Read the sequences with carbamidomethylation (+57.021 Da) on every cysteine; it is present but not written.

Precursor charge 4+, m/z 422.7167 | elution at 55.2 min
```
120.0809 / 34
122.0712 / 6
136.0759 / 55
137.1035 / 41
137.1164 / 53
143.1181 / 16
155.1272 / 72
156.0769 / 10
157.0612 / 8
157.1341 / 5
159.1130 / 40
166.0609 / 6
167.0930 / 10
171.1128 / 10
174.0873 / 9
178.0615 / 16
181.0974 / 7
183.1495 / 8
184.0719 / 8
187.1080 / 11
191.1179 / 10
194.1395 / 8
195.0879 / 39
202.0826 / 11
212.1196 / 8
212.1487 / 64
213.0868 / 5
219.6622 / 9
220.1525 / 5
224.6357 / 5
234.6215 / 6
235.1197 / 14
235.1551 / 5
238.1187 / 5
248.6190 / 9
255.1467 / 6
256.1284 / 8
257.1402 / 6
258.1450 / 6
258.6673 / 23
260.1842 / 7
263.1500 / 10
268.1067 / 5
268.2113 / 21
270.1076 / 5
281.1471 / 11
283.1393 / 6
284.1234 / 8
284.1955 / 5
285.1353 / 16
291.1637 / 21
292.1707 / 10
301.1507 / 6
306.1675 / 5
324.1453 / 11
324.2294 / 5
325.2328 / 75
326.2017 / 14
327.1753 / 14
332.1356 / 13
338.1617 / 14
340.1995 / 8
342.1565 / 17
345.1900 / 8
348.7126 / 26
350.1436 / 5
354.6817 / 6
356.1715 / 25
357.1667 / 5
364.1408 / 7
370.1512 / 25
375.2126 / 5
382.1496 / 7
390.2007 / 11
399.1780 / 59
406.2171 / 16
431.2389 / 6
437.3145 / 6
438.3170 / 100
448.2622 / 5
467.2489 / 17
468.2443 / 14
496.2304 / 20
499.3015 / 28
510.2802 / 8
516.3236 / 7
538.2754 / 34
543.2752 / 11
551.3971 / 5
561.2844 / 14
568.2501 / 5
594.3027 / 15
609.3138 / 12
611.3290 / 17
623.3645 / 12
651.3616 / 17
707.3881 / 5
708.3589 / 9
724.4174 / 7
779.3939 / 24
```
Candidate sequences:
1) GHFGPINSVAFHPDGK[+8.0142] (0.99)
Modified residues: a heavy SILAC label on K16
Formula: C71[13C]6H110N20[15N]2O21
Explained intensity: 36%
Bond coverage: 11 of 15
Protein match: Eukaryotic translation initiation factor 3 subunit I (EIF3I, Q13347)
Position in protein: 283-298
Observed mass: 1686.838 Da
Stretches of unproven order: G1-H2, N7-V9, H12-P13
Matched peaks:
| m/z | ion |
|---|---|
| 155.1272 | y1 +K[+8.0142] |
| 212.1487 | y2 +G |
| 327.1753 | y3 +D |
| 561.2844 | y5 +HP |
| 281.1471 | y5++ |
| 708.3589 | y6 +F |
| 354.6817 | y6++ |
| 779.3939 | y7 +A |
| 390.2007 | y7++ |
| 195.0879 | b2 +GH |
| 342.1565 | b3 +F |
| 399.1780 | b4 +G |
| 496.2304 | b5 +P |
| 248.6190 | b5++ |
| 609.3138 | b6 +I |
| 137.1164 | y1-H2O |
| 194.1395 | y2-H2O |
| 406.2171 | y4-H2O |
| 543.2752 | y5-H2O |
| 324.1453 | b3-H2O |
| 167.0930 | a2 |
| 258.1450 | SVA internal |
| 270.1076 | PDG internal |
| 283.1393 | NSV-H2O internal |
| 301.1507 | NSV internal |
| 350.1436 | HPD internal |
| 356.1715 | AFH internal |
| 120.0809 | imm(F) |

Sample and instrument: The sample was prepared from Homo sapiens. Sample details: strain: HEK293; material: cells; extract: streptavidin pulldown; silac mix: light naive cells vs heavy SBP-tagged eIF4A1-expressing cells. Protease used: trypsin. Spectrometer: Q Exactive.